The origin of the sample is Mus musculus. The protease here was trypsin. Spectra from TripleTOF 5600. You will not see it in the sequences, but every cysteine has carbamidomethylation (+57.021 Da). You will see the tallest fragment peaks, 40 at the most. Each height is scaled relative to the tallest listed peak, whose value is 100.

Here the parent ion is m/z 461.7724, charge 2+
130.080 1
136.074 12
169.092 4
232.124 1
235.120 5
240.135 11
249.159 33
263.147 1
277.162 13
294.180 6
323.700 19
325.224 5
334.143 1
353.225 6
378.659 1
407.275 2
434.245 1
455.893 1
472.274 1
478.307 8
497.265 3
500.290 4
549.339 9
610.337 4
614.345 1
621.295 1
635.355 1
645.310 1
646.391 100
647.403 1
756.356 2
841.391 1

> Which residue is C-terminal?
Lysine, written K.

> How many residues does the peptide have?
The peptide has 8 residues.

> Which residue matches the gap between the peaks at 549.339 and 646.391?
Between the peaks lies a gap of 97.052, matching proline (P), for which the residue mass is 97.053.

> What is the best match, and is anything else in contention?
YIPAAIFK
P(correct): 99%
Could also be: none in contention

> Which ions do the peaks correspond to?
136.07,imm Y
240.14,int(PAA)
249.16,a2
294.18,y2
323.70,y6++
478.31,y4
500.29,int(PAAIF)
549.34,y5
646.39,y6

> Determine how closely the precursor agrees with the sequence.
We calculate m/z 461.7735, so the error is -2.3 ppm.

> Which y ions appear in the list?
y2, y4, y5 and y6.

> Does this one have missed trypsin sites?
Count: 0.